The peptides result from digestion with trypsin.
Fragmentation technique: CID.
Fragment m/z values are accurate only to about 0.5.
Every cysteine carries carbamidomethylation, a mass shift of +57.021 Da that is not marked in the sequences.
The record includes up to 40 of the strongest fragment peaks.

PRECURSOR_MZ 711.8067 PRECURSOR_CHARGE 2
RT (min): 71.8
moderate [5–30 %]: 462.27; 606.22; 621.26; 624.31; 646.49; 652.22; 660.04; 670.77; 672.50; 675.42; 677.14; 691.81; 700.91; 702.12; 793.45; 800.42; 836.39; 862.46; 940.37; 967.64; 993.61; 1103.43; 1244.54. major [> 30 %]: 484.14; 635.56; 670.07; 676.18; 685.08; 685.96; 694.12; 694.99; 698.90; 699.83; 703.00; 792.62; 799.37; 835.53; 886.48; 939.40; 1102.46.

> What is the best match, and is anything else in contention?
IEMYSPAFYAAC (99%)

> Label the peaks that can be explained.
484.14 (y4), 799.37 (y7), 886.48 (y8), 624.31 (b5), 939.40 (b8), 1102.46 (b9), 1244.54 (b11), 606.22 (b5-H2O), 703.00 (precursor-H2O^2), 800.42 (y7 13C), 940.37 (b8 13C), 1103.43 (b9 13C)

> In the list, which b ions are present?
b5, b8, b9 and b11.

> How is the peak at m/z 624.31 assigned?
The peak at m/z 624.31 is assigned to b5, which represents the first 5 residues (IEMYS), charge 1+.

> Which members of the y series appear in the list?
y4, y7 and y8.

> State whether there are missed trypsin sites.
No missed sites.